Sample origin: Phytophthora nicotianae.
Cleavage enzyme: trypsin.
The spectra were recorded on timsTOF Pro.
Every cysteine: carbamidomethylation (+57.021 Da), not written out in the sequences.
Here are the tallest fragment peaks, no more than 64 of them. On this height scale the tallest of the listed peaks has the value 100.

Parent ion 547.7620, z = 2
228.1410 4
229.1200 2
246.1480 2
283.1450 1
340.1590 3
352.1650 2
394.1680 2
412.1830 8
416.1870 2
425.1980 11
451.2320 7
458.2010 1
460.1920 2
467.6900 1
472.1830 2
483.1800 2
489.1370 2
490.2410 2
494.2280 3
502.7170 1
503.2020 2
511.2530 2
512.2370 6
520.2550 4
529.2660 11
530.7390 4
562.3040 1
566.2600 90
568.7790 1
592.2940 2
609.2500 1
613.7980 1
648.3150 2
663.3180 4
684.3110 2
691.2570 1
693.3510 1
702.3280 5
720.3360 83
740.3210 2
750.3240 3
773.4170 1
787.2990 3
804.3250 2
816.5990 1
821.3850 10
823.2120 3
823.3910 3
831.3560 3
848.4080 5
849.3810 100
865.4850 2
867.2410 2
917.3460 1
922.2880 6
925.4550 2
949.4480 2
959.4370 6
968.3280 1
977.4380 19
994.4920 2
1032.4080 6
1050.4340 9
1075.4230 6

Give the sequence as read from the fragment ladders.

At charge 2+, a precursor m/z of 547.7620 gives a neutral mass of 1093.509 Da.

b-ion ladder, read starting at the N-terminus, from a single proton (1.007):
b? 352.1650: +351.1577 = a gap, not read here
b? 451.2320: +99.0670 = V
b? 566.2600: +115.0280 = D
b? 663.3180: +97.0580 = P
b? 720.3360: +57.0180 = G
b? 849.3810: +129.0450 = maybe E
b? 977.4380: +128.0570 = Q
Between the last b ion and the whole peptide (MH+ - H2O): 99.07 = V

That gives <351.1577>VDPG<129.0450>QV; these steps do not settle the rest.

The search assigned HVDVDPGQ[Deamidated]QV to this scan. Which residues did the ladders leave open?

351.1577: HVD, 351.154 by calculation
129.0450: Q[Deamidated], 129.043 by calculation
The whole peptide comes to 1093.504 Da, against 1093.509 measured.

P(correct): 99%
Interpreted peaks: 229.1200 (y2-17), 246.1480 (y2), 352.1650 (b3), 412.1830 (internal PGQ[Deamidated]Q), 416.1870 (b8-18^2), 425.1980 (b8^2), 451.2320 (b4), 512.2370 (y5-17), 529.2660 (y5), 566.2600 (b5), 663.3180 (b6), 702.3280 (b7-18), 720.3360 (b7), 821.3850 (a8), 831.3560 (b8-18), 849.3810 (b8), 949.4480 (a9), 959.4370 (b9-18), 977.4380 (b9)